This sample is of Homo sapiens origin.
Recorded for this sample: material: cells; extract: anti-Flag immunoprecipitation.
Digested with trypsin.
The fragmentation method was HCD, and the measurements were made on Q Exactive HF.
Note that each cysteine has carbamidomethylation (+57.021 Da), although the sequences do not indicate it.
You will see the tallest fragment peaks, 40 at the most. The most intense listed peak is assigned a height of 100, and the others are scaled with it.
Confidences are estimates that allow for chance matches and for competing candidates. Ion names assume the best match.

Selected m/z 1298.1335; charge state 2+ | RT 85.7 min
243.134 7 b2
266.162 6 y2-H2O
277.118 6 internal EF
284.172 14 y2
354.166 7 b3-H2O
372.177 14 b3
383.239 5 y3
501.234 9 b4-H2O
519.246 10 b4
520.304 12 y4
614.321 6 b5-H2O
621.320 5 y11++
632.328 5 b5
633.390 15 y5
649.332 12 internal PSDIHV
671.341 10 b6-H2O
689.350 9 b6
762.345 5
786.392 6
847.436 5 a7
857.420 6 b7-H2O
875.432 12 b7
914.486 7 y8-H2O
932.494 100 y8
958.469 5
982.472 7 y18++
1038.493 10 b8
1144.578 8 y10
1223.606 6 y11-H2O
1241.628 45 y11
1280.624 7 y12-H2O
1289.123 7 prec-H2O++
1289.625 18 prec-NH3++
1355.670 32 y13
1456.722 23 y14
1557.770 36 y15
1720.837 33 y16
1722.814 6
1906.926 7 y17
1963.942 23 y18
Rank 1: ELEFLGWYTTGGPPDPSDIHVHK
Conf.: almost certain
Formula: C120H171N29O36 | Matched intensity: 96% | Bonds covered: 16 of 22 | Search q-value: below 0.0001 | From protein: COP9 signalosome complex subunit 6 (COPS6, Q7L5N1) | Residues: 118-140 | Stretches of unproven order: E1-L2, P14-D15, P16-D18, H22-K23